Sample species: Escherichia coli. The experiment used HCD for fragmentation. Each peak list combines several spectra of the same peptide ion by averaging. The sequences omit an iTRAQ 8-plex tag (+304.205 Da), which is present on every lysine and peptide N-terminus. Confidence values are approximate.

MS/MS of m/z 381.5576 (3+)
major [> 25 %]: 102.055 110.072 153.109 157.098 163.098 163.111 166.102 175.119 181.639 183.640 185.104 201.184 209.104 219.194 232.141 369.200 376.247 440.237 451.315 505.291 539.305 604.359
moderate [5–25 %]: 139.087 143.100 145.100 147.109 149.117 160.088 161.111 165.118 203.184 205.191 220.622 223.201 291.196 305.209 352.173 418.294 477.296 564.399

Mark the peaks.
175.119 y1 +R; 232.141 y2 +G; 369.200 y3 +H; 185.104 y3^2+; 440.237 y4 +A; 220.622 y4^2+; 539.305 y5 +V; 376.247 b1 +A; 505.291 b2 +E; 604.359 b3 +V; 352.173 y3-NH3; 477.296 a2; 209.104 int. AH; 102.055 immonium E; 110.072 immonium H; 305.209 cleaved tag

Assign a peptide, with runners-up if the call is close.
AEVVAHGR
Estimated probability: 99%

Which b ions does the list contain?
b1, b2 and b3.

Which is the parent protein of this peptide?
Large ribosomal subunit protein bL21 (rplU, P0AG48), residues 61 to 68.

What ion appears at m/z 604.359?
The ion at m/z 604.359 is b3, corresponding to the first 3 residues (AEV), charge 1+.

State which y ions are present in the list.
y1, y2, y3, y4 and y5.